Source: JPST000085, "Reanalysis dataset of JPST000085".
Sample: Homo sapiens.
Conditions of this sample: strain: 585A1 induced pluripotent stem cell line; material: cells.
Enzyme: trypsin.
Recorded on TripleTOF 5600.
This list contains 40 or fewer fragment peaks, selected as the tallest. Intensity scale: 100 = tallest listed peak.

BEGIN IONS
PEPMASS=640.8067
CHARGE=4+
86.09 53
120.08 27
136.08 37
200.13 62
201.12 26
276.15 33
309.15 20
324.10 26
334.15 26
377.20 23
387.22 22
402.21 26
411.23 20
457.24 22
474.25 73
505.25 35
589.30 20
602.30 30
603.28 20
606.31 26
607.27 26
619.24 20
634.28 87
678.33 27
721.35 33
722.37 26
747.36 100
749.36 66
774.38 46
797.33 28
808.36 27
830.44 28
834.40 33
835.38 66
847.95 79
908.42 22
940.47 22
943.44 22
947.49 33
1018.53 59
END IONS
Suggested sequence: AGKYEQAIQC[Carbamidomethyl]YTEAISLC[Carbamidomethyl]PTEK
Est. probability: 0.90
Competing matches: none in contention
Molecular formula: C110H174N28O38S2
Precursor mass error: -0.3 ppm
Share of listed intensity explained: 36%
Protein match: Mitochondrial import receptor subunit TOM70 (TOMM70, O94826)
Position in protein: 127-148
Species: Homo sapiens
Residues the ladder does not order: A1-E13, T20-K22
Explained peaks: y6 at 747.36; y5 at 634.28; y4 at 474.25; y9 at 1018.53; immonium L/I at 86.09; immonium Y at 136.08; y8 at 947.49; y7 at 834.40; b4-H2O at 402.21; y3 at 377.20